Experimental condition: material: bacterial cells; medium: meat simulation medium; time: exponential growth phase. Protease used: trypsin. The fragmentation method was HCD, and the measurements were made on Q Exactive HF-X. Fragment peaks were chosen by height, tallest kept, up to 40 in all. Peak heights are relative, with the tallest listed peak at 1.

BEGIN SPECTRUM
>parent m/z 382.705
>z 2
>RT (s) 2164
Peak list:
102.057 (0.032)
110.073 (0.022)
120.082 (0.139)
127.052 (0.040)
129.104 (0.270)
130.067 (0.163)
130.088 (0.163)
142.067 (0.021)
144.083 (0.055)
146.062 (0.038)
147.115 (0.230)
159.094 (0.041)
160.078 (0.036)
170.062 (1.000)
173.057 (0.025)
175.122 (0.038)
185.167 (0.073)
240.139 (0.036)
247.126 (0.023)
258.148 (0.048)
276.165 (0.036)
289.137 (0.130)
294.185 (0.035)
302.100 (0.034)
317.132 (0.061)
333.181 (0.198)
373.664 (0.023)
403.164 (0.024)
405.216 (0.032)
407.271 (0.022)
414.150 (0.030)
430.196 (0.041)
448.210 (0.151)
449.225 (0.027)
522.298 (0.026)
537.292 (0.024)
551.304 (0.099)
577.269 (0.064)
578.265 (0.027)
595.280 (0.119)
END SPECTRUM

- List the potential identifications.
  GDNALFK
Probability: 95%

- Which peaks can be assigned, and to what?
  {"y_1": 147.115, "y_2": 294.185, "y_3": 407.271, "b_2": 173.057, "y_1-NH3": 130.088, "imm. F": 120.082}

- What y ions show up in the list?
  y1, y2 and y3.